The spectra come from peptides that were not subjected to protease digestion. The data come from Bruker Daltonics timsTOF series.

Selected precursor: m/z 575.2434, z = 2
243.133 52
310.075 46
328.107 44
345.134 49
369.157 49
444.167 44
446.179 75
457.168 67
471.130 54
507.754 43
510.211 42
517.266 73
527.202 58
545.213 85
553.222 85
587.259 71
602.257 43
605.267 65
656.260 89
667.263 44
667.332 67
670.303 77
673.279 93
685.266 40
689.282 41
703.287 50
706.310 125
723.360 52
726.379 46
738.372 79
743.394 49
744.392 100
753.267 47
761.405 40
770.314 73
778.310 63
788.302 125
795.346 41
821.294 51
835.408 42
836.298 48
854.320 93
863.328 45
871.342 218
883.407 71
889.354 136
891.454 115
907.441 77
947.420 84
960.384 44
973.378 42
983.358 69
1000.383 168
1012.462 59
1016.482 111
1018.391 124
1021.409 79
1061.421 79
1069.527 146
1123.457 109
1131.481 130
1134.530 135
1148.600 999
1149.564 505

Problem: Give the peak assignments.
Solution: 243.133 [y2-H2O+] | 345.134 [int(TQD)] | 444.167 [b4+] | 446.179 [int(TQDT)] | 527.202 [b5-H2O+] | 545.213 [b5+] | 587.259 [y5-H2O+] | 605.267 [y5+] | 656.260 [b6-NH3+] | 673.279 [b6+] | 689.282 [y6-NH3+] | 706.310 [y6+] | 770.314 [b7-H2O+] | 788.302 [b7+] | 871.342 [b8-H2O+] | 889.354 [b8+] | 1000.383 [b9-H2O+] | 1018.391 [b9+]

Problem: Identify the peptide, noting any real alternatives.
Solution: GEEQTQDTEL
Certainty: 0.99

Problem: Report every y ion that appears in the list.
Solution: y5 and y6.

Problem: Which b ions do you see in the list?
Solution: b4, b5, b6, b7, b8 and b9.